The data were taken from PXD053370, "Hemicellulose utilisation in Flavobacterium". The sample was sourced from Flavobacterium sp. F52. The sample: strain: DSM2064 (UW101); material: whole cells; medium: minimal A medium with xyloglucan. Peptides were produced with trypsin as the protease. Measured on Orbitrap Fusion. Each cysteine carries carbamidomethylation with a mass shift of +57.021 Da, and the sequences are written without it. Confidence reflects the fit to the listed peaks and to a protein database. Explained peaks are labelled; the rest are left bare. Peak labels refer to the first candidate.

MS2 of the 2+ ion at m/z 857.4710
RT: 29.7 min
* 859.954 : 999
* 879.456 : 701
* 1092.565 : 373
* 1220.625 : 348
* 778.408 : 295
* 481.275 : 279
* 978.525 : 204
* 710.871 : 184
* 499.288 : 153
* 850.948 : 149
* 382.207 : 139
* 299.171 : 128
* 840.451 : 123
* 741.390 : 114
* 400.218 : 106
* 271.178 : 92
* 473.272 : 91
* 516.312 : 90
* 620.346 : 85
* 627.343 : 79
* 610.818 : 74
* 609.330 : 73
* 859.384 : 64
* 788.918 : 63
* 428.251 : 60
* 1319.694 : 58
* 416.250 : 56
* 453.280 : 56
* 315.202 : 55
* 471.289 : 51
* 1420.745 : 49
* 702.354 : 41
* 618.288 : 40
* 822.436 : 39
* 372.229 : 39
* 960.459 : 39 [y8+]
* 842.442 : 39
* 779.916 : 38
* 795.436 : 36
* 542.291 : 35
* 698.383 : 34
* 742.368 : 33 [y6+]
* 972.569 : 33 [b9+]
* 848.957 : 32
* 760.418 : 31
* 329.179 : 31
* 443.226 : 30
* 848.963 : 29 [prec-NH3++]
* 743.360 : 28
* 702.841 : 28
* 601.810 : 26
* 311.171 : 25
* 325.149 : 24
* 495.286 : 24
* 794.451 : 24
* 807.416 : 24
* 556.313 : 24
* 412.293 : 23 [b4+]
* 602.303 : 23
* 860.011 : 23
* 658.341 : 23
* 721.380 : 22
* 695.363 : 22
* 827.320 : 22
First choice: KIAVQTIFAPEHGFR, 60%
Observed mass: 1712.927 Da